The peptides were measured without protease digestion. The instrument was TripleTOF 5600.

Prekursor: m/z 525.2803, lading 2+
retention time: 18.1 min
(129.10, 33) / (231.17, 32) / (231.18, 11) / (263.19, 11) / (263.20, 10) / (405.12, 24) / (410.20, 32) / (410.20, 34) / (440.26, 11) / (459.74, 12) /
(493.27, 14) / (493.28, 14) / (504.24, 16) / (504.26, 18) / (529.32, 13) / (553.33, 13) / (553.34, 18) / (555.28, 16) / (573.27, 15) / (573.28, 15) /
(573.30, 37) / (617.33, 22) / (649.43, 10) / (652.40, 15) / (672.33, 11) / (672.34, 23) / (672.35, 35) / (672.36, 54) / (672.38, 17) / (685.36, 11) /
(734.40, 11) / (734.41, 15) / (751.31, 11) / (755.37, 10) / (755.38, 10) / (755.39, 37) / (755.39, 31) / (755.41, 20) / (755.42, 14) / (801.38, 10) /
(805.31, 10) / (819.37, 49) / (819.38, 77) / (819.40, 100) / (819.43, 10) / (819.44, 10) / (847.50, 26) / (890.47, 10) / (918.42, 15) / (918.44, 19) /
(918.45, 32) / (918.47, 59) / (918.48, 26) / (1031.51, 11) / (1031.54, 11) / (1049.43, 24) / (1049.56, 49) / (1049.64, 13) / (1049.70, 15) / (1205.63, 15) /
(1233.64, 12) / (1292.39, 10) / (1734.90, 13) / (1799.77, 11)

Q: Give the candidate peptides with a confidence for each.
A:
  SDLKEVM[Oxidation]VL (99%)

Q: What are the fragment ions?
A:
m/z 231.17: y(2)+
m/z 410.20: b(7)++
m/z 459.74: b(8)++
m/z 493.28: precursor-CH4SO++
m/z 555.28: b(5)-H2O+
m/z 573.28: b(5)+
m/z 672.36: b(6)+
m/z 734.41: y(6)+
m/z 755.39: b(7)-CH4SO+
m/z 801.38: b(7)-H2O+
m/z 819.40: b(7)+
m/z 847.50: y(7)+
m/z 918.47: b(8)+
m/z 1049.56: precursor+

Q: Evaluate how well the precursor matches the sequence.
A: That is an error of -1.3 ppm, since the calculated m/z is 525.2810.